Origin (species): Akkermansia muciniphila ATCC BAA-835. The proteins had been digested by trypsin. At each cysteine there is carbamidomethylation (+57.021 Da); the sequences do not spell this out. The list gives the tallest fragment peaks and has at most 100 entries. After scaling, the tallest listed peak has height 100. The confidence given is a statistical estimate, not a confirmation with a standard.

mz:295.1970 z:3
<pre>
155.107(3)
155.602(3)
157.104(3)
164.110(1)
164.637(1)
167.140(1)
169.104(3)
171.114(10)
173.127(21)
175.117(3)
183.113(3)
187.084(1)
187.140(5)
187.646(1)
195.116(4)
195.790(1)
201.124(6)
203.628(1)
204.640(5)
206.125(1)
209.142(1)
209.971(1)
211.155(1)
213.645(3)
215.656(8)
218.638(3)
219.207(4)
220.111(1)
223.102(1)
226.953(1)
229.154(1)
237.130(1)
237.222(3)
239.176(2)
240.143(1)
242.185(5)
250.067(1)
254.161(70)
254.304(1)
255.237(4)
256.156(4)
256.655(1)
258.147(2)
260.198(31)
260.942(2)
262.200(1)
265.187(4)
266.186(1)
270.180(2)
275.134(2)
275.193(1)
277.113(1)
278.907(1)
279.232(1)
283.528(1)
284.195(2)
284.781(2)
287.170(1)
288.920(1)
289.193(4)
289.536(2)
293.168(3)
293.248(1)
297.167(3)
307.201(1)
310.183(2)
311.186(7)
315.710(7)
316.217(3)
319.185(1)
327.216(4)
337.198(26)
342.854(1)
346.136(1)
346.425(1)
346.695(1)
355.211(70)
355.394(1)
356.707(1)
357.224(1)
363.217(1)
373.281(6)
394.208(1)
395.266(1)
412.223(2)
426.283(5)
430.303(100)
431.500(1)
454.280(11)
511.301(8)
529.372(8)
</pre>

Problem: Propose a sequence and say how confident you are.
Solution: RPTVGILK
Probability correct: 0.90

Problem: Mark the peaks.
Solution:
y4	430.303
b3	355.211
b2	254.161
y2	260.198
b3-H2O	337.198
internal-TV-CO	173.127
b4	454.280
internal-GI	171.114
b5	511.301
y4++	215.656
y5	529.372
y6++	315.710
y3	373.281
internal-TV	201.124
a4	426.283
y2-H2O	242.185
precursor-H2O+++	289.193
b5++	256.156
y5++	265.187
a3	327.216
b4-H2O++	218.638
b3-H2O++	169.104
internal-TV-H2O	183.113
internal-VGI	270.180
internal-TVG	258.147
y6-NH3++	307.201